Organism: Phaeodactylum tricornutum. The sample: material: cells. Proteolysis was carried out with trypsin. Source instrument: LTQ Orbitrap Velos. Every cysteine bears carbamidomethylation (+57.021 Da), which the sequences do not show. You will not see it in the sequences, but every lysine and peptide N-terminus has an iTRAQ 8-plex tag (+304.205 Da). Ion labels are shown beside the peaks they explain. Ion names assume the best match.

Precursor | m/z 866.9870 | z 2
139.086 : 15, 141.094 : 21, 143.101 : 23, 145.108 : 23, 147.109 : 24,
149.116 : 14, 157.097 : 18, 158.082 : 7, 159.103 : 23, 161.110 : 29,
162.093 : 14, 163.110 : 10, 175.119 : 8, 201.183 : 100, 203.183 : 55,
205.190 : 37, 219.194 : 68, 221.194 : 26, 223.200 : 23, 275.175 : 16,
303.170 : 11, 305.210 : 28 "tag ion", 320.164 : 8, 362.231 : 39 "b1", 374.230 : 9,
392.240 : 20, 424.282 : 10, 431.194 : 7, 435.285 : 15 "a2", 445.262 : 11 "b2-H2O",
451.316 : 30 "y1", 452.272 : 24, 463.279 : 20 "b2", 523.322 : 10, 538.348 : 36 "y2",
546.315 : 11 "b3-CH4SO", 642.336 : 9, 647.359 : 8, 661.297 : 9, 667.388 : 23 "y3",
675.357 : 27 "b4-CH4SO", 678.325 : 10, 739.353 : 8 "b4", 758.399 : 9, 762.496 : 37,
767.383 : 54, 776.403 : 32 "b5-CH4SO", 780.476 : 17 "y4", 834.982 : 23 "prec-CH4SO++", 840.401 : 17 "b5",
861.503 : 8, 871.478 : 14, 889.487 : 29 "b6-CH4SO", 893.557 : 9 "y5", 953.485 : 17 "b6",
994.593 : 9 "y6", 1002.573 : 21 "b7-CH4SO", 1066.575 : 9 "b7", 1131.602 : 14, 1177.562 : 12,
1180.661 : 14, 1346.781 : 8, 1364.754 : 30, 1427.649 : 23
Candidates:
  GTM(ox)ETLLESK, 99%
Modifications: oxidation on M3 | Explained intensity: 32% | Backbone bonds with an ion: 8 of 9 | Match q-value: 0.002 | Protein: phosphoenolpyruvate carboxylase (ptpepc1, F1SXA1) | Observed mass: 1731.959 Da